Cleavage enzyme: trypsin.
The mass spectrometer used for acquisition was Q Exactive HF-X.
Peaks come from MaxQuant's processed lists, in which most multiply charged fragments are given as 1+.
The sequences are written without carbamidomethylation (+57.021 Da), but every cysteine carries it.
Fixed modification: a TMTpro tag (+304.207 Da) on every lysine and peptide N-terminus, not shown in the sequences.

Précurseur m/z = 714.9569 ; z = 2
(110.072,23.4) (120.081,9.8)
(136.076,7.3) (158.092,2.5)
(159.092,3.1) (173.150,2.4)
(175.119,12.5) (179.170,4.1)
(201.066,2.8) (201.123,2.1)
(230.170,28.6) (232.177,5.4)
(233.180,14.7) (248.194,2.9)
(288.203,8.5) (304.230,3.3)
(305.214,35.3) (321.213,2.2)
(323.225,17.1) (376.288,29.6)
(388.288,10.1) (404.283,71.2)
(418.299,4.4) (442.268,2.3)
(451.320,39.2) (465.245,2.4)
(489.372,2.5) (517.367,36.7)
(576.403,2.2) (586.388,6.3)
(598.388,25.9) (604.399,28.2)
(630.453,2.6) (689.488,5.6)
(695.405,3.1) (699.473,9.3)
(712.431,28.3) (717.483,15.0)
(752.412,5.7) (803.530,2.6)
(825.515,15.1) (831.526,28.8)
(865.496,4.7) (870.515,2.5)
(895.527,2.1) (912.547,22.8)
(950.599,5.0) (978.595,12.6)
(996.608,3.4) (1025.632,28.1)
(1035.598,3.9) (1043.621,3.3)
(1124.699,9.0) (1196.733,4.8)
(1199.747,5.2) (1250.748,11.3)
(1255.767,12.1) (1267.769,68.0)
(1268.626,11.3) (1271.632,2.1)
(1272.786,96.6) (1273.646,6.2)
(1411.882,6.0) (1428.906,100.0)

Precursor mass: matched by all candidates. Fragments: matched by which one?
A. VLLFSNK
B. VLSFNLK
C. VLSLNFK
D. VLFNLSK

(C)

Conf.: near certain, 99%
Fragment ions:
1428.906  parent+
404.283  b_1+
451.320  y_1+
517.367  b_2+
305.214  intact tag
376.288  a_1+
831.526  b_5+
712.431  y_3+
604.399  b_3+
1025.632  y_6+
598.388  y_2+
912.547  y_5+
825.515  y_4+
717.483  b_4+
978.595  b_6+
120.081  Imm-F
699.473  b_4-H2O+
586.388  b_3-H2O+
689.488  a_4+
950.599  a_6+
695.405  y_3-NH3+
803.530  a_5+
489.372  a_2+
576.403  a_3+
201.123  int LS
895.527  y_5-NH3+